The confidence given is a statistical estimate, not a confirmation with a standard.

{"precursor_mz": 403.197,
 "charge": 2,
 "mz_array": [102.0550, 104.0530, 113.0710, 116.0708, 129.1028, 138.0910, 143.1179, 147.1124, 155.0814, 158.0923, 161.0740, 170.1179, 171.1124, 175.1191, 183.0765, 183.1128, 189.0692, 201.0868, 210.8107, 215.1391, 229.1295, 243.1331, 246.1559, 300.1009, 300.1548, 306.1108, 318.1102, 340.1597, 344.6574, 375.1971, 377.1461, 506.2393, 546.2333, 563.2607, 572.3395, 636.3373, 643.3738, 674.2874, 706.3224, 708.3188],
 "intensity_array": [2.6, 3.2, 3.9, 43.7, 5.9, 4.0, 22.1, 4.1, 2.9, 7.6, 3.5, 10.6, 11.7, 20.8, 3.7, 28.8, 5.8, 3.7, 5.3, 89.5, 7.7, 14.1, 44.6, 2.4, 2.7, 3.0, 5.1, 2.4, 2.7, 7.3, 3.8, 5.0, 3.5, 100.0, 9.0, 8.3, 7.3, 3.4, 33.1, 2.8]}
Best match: VE(+14.02)GMEAR
Assignment confidence: strong
Competing matches: none
Modifications: methylation on E2
Calculated mass: 804.3800 Da
Matched intensity: 67%
Backbone bonds with an ion: 6 of 6
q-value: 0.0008
Protein: Elongation factor G (fusA, P80868)
Taxon: Bacillus subtilis
Neutral mass: 804.379 Da
Order taken from the database: none
Peak identities: immonium E = 102.0550, immonium M = 104.0530, y1-NH3 = 158.0923, internal GM-CO = 161.0740, y1 = 175.1191, internal E(+14.02)G-H2O = 183.0765, internal GM = 189.0692, internal E(+14.02)G = 201.0868, a2 = 215.1391, y2-NH3 = 229.1295, b2 = 243.1331, y2 = 246.1559, internal GME-H2O = 300.1009, b3 = 300.1548, internal GME = 318.1102, y6-H2O 2+ = 344.6574, y3 = 375.1971, y4 = 506.2393, y5-NH3 = 546.2333, y5 = 563.2607, y6 = 706.3224

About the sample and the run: The sample comes from Bacillus subtilis subsp. subtilis str. 168. Sample conditions: strain: 168. Digestion was done with trypsin. The instrument was Q Exactive.